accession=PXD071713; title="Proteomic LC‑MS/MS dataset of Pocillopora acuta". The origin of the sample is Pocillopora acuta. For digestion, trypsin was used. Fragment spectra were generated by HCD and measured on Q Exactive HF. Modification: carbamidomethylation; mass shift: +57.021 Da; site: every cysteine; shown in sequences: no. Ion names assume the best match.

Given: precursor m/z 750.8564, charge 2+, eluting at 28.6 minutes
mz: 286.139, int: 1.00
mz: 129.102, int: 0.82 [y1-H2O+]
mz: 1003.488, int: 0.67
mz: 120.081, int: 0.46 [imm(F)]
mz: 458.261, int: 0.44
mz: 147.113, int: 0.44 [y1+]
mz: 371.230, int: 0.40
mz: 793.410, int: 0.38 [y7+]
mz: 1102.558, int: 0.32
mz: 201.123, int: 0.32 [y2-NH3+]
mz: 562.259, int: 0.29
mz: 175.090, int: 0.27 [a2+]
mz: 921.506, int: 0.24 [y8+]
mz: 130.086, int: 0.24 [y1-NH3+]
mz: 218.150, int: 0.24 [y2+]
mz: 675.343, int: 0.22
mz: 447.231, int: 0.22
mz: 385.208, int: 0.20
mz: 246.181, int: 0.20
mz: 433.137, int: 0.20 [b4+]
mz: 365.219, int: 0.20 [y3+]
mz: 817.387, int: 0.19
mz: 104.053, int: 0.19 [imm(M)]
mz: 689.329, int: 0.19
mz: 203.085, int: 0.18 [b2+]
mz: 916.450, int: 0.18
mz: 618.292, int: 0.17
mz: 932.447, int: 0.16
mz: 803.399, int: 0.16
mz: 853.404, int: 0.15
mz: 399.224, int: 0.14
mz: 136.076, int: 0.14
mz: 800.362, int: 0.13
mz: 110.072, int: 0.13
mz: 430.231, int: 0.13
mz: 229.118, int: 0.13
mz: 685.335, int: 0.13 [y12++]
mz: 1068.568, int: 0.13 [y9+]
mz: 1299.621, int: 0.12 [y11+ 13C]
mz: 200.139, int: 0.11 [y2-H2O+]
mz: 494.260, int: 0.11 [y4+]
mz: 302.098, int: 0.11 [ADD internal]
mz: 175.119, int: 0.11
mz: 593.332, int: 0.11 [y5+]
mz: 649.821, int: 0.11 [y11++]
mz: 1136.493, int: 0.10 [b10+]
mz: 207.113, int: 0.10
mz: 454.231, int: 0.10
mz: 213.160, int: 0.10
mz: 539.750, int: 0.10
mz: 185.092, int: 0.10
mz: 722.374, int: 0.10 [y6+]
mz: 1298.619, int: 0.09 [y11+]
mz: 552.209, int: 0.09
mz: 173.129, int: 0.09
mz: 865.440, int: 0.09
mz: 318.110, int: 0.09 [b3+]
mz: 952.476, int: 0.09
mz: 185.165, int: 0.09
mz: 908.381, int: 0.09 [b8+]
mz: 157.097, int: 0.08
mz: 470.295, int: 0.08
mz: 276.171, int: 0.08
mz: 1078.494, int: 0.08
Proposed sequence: MADDFKAEVEFAK
Certainty: 0.99
Chemical formula: C67H101N15O22S
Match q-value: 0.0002
Protein: Thioredoxin domain-containing protein (pdam_00006148, A0A3M6TDS3)